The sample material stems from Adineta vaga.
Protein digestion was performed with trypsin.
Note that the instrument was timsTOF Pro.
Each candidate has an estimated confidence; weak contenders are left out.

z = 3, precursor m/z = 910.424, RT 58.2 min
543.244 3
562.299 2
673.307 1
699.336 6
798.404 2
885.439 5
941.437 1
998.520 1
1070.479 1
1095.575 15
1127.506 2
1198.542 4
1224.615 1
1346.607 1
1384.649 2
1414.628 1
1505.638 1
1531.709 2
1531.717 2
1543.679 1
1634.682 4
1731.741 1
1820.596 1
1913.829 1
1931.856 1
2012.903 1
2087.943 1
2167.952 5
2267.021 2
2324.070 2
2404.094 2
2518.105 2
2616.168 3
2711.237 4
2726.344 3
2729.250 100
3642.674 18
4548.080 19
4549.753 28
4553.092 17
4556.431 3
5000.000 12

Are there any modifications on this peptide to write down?
Yes. Mods: carbamidomethylation on C13 and carbamidomethylation on C23.

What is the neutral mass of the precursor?
Computed: 2728.250 Da. Method: (m/z − 1.00728) × 3.

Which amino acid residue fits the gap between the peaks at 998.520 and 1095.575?
Gap: 97.055 | Match: proline (P) | Residue mass: 97.053

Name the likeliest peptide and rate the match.
LPDHVSYEEGAFC(+57.02)EPLSVGVHAC(+57.02)R
Probability correct: 99%
Other possibilities: -

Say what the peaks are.
543.244 y_4, 699.336 y_6, 798.404 y_7, 885.439 y_8, 998.520 y_9, 1095.575 y_10, 1224.615 y_11, 1384.649 y_12, 1531.717 y_13, 2167.952 y_19, 2267.021 y_20, 2404.094 y_21, 2616.168 y_23, 562.299 b_5, 941.437 b_8, 1070.479 b_9, 1127.506 b_10, 1198.542 b_11, 673.307 b_12(2+), 1505.638 b_13, 1634.682 b_14, 1731.741 b_15, 1931.856 b_17, 2087.943 b_19, 2324.070 b_21, 1913.829 b_17-18, 2012.903 b_18-18, 2729.250 p

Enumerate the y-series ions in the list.
y4, y6, y7, y8, y9, y10, y11, y12, y13, y19, y20, y21 and y23.

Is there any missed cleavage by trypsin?
It has none.

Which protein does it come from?
Sorbitol dehydrogenase (OKA104_LOCUS4312, A0A818KD18, Adineta steineri), residues 142 to 165; number of other genes with the same peptide: 7.

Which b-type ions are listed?
b5, b8, b9, b10, b11, b12, b13, b14, b15, b17, b19 and b21.